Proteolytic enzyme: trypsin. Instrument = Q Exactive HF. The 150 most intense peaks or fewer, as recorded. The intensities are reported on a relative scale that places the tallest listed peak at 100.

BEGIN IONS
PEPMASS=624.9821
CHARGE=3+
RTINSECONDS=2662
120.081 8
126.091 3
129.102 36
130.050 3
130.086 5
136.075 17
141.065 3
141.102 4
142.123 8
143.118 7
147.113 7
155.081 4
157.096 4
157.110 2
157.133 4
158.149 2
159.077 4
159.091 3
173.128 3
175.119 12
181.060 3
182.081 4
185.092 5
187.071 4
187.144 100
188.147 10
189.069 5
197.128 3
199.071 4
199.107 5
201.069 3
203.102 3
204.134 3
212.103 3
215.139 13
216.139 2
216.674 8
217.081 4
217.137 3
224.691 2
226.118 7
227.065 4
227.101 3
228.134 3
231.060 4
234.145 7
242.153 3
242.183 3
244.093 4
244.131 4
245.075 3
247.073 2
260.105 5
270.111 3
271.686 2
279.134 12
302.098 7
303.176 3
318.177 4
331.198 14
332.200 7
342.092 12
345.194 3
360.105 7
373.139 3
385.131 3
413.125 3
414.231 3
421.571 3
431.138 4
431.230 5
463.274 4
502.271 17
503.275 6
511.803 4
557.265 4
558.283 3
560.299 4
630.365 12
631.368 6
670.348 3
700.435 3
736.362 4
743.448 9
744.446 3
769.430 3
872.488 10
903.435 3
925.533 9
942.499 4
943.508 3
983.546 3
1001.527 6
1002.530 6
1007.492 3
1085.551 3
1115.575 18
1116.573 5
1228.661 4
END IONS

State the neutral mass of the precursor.
Neutral mass: 1871.924 Da; formula: (m/z − 1.00728) × 3.

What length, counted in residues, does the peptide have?
A total of 16 residues.

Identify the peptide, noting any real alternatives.
TIEDDALNEELKAQQR - 99%

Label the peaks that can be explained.
175.119: y1
187.144: a2
188.147: a2 M+1
197.128: b2-H2O
215.139: b2
302.098: int DDA
303.176: y2
431.138: int EDDA
431.230: y3
502.271: y4
503.275: y4 M+1
630.365: y5
631.368: y5 M+1
743.448: y6
744.446: y6 M+1
872.488: y7
1001.527: y8
1002.530: y8 M+1
1115.575: y9
1116.573: y9 M+1
1228.661: y10

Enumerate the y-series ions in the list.
y1, y2, y3, y4, y5, y6, y7, y8, y9 and y10.